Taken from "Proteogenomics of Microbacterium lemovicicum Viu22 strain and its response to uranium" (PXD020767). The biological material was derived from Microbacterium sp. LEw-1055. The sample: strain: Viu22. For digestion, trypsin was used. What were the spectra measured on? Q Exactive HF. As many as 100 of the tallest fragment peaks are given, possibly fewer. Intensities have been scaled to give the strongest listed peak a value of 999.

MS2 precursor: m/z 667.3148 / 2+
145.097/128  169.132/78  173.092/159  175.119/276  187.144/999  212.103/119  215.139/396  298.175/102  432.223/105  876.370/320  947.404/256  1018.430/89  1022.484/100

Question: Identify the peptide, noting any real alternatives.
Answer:
1. TLTAAGEEEGAER (0.99)

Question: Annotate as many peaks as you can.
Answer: 145.097 internal TA-CO, 173.092 internal TA, 175.119 y1+, 187.144 a2+, 215.139 b2+, 298.175 b3-H2O+, 432.223 y4+, 876.370 y8+, 947.404 y9+, 1018.430 y10+

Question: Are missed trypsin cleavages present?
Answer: None.

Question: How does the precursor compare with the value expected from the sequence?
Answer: A theoretical m/z of 667.3151 puts the error at -0.5 ppm.

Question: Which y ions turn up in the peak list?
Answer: y1, y4, y8, y9 and y10.

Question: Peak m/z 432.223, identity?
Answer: The signal at m/z 432.223 corresponds to y4+, namely the last 4 residues (GAER), charge 1+.